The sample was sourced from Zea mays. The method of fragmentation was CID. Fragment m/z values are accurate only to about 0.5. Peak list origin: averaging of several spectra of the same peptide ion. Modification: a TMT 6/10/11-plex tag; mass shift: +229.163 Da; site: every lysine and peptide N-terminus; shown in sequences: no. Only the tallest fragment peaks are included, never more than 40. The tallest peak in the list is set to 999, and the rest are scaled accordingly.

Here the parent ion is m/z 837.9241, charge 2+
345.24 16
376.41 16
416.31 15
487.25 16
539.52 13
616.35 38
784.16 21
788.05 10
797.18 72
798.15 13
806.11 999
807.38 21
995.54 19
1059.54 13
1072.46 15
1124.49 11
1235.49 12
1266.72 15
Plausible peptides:
1. DAAESTM[+15.9949]NAYK (0.90)
Chemical formula: C65[13C]8H117N15[15N]2O25S
Cleavages seen: 4 of 10
Annotated peaks:
345.24 16 b1
376.41 16 y1
416.31 15 b2
487.25 16 unknown
539.52 13 unknown
616.35 38 b4
784.16 21 unknown
788.05 10 unknown
797.18 72 unknown
798.15 13 unknown
806.11 999 unknown
807.38 21 unknown
995.54 19 unknown
1059.54 13 unknown
1072.46 15 unknown
1124.49 11 unknown
1235.49 12 unknown
1266.72 15 unknown